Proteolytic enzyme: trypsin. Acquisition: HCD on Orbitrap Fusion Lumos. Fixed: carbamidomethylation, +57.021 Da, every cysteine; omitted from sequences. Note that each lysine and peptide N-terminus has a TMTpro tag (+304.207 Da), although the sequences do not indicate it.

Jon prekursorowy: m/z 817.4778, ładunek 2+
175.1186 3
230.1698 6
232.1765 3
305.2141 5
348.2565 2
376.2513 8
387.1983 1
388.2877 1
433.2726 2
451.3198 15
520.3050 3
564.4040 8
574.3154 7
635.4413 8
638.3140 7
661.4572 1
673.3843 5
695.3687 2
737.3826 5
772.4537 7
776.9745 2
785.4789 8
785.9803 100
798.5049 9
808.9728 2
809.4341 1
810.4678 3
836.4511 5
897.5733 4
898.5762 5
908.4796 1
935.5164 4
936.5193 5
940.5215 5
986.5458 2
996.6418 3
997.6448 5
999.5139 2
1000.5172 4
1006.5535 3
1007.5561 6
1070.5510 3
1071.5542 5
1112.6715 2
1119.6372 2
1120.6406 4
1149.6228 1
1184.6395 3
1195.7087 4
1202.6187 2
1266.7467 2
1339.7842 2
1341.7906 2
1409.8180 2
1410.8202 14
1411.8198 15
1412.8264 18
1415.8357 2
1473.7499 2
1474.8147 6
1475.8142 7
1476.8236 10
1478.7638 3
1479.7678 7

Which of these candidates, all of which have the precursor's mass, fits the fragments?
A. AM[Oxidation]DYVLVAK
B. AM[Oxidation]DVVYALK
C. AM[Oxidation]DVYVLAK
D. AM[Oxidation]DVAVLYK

The answer is B, AM[Oxidation]DVVYALK. Matches among the b and y ions: 4 for A, 12 for B, 8 for C and 6 for D.

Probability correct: 99%
Explained peaks: 305.2141 is whole tag, 348.2565 is a1, 376.2513 is b1, 451.3198 is y1, 564.4040 is y2, 574.3154 is b3-CH4SO, 635.4413 is y3, 638.3140 is b3, 673.3843 is b4-CH4SO, 737.3826 is b4, 772.4537 is b5-CH4SO, 785.4789 is prec-CH4SO++, 798.5049 is y4, 836.4511 is b5, 897.5733 is y5, 935.5164 is b6-CH4SO, 996.6418 is y6, 999.5139 is b6, 1006.5535 is b7-CH4SO, 1070.5510 is b7, 1119.6372 is b8-CH4SO